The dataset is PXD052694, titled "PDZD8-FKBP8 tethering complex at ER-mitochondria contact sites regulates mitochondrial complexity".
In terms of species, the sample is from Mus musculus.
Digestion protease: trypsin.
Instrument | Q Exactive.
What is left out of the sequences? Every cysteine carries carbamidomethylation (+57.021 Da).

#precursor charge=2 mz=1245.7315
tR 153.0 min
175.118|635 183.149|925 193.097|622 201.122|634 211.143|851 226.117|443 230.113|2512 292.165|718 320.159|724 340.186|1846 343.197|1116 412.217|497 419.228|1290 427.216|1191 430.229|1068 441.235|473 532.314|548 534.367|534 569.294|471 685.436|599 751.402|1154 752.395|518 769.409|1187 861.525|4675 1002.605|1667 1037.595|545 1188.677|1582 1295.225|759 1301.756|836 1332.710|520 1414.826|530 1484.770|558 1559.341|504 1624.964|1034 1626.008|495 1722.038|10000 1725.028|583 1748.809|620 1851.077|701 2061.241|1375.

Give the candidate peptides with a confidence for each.
TQLSPLEPPILLWGLFGAVVAIR
Probability correct: 99%
Other contenders: none

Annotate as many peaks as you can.
1722.038	y16
861.525	y16^2
230.113	b2
340.186	int. PLE
1002.605	y10
1188.677	y11
2061.241	y19
427.216	int. SPLE
769.409	b7
751.402	b7-H2O
343.197	b3
430.229	b4
1624.964	y15
183.149	int. PL-CO
211.143	int. PL
1301.756	y12
1851.077	y17
175.118	y1
201.122	int. LS
685.436	y7
412.217	b4-H2O

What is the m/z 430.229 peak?
The annotation at m/z 430.229 is b4, which stands for the first 4 residues (TQLS), charge 1+.